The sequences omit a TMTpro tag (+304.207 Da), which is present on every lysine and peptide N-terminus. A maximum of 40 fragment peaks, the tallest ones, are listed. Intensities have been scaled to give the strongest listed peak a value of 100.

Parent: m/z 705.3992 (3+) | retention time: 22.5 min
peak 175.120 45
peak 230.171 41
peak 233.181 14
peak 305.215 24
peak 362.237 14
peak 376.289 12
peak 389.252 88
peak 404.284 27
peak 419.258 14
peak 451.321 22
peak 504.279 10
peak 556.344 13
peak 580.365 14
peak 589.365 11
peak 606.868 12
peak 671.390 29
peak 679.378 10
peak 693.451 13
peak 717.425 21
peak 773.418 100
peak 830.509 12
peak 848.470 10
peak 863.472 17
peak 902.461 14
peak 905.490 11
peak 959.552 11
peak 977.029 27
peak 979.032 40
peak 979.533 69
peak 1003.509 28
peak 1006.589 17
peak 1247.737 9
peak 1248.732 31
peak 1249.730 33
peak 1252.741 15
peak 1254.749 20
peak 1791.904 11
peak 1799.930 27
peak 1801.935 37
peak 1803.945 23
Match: GGPYKTEPATDLTR, 99%
Mods: only the fixed ones
Formula: C81[13C]14H154N20[15N]4O29
Share of listed intensity explained: 43%
Backbone bonds with an ion: 9 of 13
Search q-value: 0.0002
Protein: Lanosterol synthase (Lss, Q8BLN5)
Protein positions: 11-24
Taxon: Mus musculus
Order taken from the database: P3-Y4, P8-T10, L12-T13
Matched peaks:
- 175.120: y1
- 389.252: y3
- 504.279: y4
- 773.418: y7
- 902.461: y8
- 1003.509: y9
- 848.470: y12++
- 362.237: b1
- 419.258: b2
- 679.378: b4
- 556.344: b5++
- 606.868: b6++
- 671.390: b7++
- 863.472: b11++
- 305.215: intact tag

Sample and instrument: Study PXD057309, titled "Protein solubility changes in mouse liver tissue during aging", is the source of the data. Sample origin: Mus musculus. The study examines how protein solubility changes in mouse liver with age, profiling soluble and insoluble (insolubilome) protein fractions. Liver tissue fractions from mice of different ages were TMT 18-plex labelled, pooled and fractionated, so each run holds all conditions. Liver fractions run on short gels, in-gel trypsin digestion, TMT 18-plex labelling, pooled, basic pH reverse-phase offline fractionation, nano C18 acidic LC-MS/MS (90 min) in data-dependent HCD mode. The sample: run type: fraction series; material: liver; fraction: 40. The peptides result from digestion with trypsin. The instrument was Orbitrap Exploris 480, and the fragmentation method was HCD.